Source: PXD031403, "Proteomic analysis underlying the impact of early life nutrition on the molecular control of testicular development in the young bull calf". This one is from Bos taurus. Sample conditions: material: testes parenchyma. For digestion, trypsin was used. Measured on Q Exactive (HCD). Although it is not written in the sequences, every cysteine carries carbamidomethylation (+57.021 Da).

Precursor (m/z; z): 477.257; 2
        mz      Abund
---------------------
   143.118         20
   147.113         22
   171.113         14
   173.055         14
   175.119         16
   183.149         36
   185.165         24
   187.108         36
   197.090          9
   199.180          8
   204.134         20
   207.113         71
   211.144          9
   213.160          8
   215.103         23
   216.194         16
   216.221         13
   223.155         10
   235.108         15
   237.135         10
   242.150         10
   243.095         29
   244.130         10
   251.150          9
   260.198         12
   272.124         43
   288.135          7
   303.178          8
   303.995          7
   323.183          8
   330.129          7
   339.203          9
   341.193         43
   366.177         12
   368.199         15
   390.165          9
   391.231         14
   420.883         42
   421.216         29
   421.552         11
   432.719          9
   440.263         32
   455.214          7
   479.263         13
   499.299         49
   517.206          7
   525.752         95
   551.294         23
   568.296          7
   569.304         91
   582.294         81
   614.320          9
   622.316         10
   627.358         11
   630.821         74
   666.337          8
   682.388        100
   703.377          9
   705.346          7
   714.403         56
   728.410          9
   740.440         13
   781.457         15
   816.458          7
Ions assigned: 147.113: y1; 183.149: a2; 187.108: y2-NH3; 204.134: y2; 211.144: b2; 323.183: y3-H2O; 341.193: y3; 551.294: y5-H2O; 569.304: y5
Interpretation: LPSSLDHGK, probability 80%
Observed mass: 952.499 Da